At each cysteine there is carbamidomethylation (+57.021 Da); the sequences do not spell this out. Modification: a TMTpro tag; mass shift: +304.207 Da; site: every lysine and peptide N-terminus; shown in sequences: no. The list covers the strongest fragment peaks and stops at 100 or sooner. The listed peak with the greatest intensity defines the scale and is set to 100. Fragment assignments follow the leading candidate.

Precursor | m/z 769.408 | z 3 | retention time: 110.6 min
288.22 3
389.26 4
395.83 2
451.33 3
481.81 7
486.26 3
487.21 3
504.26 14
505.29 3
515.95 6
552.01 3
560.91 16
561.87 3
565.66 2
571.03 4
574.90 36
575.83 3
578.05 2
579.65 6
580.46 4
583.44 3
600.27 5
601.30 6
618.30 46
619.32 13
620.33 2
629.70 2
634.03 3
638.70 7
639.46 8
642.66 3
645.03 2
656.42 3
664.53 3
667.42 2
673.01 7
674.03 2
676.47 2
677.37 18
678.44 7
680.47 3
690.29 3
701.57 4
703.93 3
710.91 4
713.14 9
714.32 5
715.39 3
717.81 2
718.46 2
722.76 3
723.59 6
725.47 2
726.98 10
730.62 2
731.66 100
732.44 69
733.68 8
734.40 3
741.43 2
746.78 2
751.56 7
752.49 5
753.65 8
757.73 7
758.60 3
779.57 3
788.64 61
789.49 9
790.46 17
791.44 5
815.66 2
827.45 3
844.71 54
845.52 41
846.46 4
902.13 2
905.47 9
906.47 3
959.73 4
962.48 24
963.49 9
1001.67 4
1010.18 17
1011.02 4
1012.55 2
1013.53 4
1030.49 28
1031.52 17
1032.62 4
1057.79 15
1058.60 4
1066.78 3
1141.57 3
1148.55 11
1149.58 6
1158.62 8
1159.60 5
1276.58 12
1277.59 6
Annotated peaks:
mz,ion
288.22,y2
389.26,y3
486.26,y4-18
487.21,y4-17
504.26,y4
505.29,y4 M+1
574.90,b8^2+
600.27,y5-18
601.30,y5-17
618.30,y5
619.32,y5 M+1
677.37,b4
678.44,b4 M+1
731.66,b10^2+
788.64,b11^2+
790.46,b5
791.44,b5 M+1
827.45,y7-17
844.71,b12^2+ or y7
905.47,b6
962.48,b7
963.49,b7 M+1
1010.18,b15^2+
1030.49,y8
1031.52,y8 M+1
1057.79,b16-18^2+
1148.55,b8
1149.58,b8 M+1
1158.62,y9
1159.60,y9 M+1
1276.58,b9
1277.59,b9 M+1
Likeliest peptide: GDTVIDGWQWLINDTLR [high, 99%]
PTMs: only the fixed ones | Calculated mass: 2305.2027 Da | Cleavages seen: 12 of 16 | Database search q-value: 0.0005 | Source protein: Tubulin-specific chaperone D (TBCD, Q9BTW9) | Residues: 696-712 | Organism: Homo sapiens | Residues whose order the peaks leave open: G1-V4, L16-R17

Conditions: This sample is of Homo sapiens origin. Recorded for this sample: material: retina (macular punch inferior to fovea); mixed in multiplex: post-mortem interval 12 h and 18 h, 7 donors; fraction: high pH fraction 30% acetonitrile. Proteins were subjected to digestion with trypsin. Instrument used: Orbitrap Eclipse. Fragmentation used: CID. Fragment m/z values are accurate only to about 0.5.